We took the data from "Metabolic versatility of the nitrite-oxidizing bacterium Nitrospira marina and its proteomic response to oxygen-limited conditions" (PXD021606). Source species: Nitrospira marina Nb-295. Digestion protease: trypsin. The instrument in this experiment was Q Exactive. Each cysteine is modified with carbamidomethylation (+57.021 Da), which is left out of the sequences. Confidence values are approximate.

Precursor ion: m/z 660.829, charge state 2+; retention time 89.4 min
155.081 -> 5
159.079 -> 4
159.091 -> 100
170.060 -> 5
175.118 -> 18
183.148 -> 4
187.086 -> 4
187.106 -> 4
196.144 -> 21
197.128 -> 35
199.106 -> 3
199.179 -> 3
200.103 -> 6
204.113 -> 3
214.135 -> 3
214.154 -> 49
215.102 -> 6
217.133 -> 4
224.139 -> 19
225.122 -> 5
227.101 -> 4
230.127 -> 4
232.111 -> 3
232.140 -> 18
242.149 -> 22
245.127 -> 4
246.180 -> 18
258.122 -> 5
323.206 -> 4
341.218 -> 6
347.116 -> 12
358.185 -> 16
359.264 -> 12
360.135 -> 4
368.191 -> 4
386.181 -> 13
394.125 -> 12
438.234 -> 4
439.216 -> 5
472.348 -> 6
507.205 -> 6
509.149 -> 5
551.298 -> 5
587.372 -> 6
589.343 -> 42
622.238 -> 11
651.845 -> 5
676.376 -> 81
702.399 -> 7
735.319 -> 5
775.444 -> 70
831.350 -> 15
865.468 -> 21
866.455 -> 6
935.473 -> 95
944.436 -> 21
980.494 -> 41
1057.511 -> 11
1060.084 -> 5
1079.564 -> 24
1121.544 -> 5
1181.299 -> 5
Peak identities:
159.091	imm. W
175.118	y1
187.106	int(VS)
200.103	b3
217.133	int(PF-CO)
230.127	int(AW-CO)
232.140	y2
245.127	int(PF)
258.122	int(AW)
347.116	int(WC)
358.185	a4
386.181	b4
589.343	y5
676.376	y6
775.444	y7
935.473	y8
1121.544	y9
First choice: AGAWCVSPFIGR
Est. probability: 99%
Runners-up: n/a
Mods: only the fixed ones
Monoisotopic mass: 1319.6445 Da
Share of listed intensity explained: 51%
Cleavages seen: 7 of 11
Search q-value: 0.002
Measured neutral mass: 1319.643 Da